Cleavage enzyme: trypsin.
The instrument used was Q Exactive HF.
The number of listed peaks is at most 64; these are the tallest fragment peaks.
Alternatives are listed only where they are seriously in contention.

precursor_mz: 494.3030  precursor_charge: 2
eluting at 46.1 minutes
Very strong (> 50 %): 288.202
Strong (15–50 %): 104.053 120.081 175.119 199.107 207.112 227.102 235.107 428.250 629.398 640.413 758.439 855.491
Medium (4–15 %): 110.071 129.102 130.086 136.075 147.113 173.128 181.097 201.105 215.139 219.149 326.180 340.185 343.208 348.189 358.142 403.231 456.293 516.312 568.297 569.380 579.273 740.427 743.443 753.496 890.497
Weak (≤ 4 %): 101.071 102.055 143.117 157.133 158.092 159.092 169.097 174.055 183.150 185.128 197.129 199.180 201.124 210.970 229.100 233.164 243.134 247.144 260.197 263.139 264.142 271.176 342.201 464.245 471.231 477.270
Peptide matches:
#1 SFIAIIPAR (99%)
Precursor mass error: +0.1 ppm
Intensity explained: 25%
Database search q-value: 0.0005
Precursor neutral mass: 986.591 Da
Peak labels: 175.119: y1 | 343.208: y3 | 456.293: y4 | 569.380: y5 | 640.413: y6 | 753.496: y7 | 235.107: b2 | 348.189: b3 | 158.092: y1-17 | 326.180: y3-17 | 207.112: a2 | 120.081: imm F
Probable second peptide in the scan: MPELIDIR (2+), giving 229.100: b2 | 288.202: y2 | 358.142: b3 | 403.231: y3 | 516.312: y4 | 629.398: y5 | 758.439: y6 | 855.491: y7